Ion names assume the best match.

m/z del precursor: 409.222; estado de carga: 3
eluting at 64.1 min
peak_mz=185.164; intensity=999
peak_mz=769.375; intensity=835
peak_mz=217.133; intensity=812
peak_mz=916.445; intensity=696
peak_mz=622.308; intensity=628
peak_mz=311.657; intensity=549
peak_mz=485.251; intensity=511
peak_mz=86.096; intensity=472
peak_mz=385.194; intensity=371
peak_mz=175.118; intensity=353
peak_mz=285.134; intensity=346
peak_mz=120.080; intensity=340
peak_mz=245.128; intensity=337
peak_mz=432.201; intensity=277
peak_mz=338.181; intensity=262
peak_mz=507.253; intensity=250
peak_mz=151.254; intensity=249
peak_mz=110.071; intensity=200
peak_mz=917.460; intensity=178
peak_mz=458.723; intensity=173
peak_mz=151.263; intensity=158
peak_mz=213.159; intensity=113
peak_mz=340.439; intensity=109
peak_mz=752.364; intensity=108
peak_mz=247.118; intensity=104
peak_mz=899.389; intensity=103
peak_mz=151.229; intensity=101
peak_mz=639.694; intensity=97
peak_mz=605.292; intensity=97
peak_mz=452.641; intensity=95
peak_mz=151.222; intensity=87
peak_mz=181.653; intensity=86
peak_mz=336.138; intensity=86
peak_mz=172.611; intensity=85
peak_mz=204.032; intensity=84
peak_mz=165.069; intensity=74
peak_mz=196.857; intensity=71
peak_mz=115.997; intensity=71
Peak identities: 86.10: immonium L/I, 110.07: immonium H, 120.08: immonium F, 175.12: y(1), 185.16: a(2), 213.16: b(2), 217.13: int(PF-CO), 245.13: int(PF), 285.13: int(FH), 311.66: y(4)^2, 338.18: y(2), 385.19: y(5)^2, 432.20: int(FFH), 458.72: y(6)^2, 485.25: y(3), 507.25: y(7)^2, 622.31: y(4), 769.38: y(5), 916.45: y(6)
ID: VLPFFHFYR (confident)
Mods: none
Molecular formula: C64H84N14O11
Matched intensity: 81%
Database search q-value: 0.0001
Precursor neutral mass: 1224.644 Da

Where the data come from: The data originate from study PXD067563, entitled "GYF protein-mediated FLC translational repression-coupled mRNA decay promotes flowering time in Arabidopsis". The analysed material came from Arabidopsis thaliana. The sample: material: seedlings; time: 1 week old; genotype: wild type; treatment: GFP-Trap pull-down; extract: GFP-Trap immunoprecipitate, on-bead digest. Digested with trypsin. Instrument: Orbitrap Eclipse; fragmentation: HCD.